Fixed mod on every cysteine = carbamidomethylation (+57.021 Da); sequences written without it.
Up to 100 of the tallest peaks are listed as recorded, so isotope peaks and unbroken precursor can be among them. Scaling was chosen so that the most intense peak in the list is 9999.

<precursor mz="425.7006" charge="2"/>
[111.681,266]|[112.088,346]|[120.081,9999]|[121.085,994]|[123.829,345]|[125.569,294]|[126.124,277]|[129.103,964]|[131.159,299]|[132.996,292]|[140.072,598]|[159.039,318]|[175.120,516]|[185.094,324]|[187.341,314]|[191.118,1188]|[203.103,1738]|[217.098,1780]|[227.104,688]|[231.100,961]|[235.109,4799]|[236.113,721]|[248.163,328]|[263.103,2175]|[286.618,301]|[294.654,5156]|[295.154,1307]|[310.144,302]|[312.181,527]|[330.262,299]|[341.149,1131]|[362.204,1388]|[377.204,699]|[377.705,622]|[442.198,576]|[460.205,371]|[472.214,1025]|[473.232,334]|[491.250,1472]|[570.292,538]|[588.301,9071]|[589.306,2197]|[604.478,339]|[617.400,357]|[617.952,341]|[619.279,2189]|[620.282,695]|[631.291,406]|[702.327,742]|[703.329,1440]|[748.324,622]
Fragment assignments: 248.163 is y_2; 362.204 is y_3; 491.250 is y_4; 588.301 is y_5; 294.654 is y_5²⁺; 703.329 is y_6; 263.103 is b_2; 129.103 is y_1-H2O; 473.232 is y_4-H2O; 570.292 is y_5-H2O; 235.109 is a_2; 227.104 is int(PE); 341.149 is int(PEN); 442.198 is int(PENT); 120.081 is immonium F; 121.085 is immonium F 13C; 236.113 is a_2 13C; 295.154 is y_5²⁺ 13C; 589.306 is y_5 13C
Proposed sequence: FDPENTK (prob. 0.99)
Modified residues: none | Monoisotopic mass: 849.3868 Da | Precursor error: -0.2 ppm | Share of listed intensity explained: 70% | Bond coverage: 5 of 6 | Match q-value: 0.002 | Source protein: Alpha-1-antitrypsin 1-5 (Serpina1e, Q00898) | Location: 216-222 | Observed mass: 849.387 Da | Peptide ends: one end was not made by the enzyme

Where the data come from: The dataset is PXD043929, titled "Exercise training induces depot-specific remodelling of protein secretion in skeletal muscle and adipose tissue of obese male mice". The sample was prepared from Mus musculus. Proteolytic enzyme: trypsin.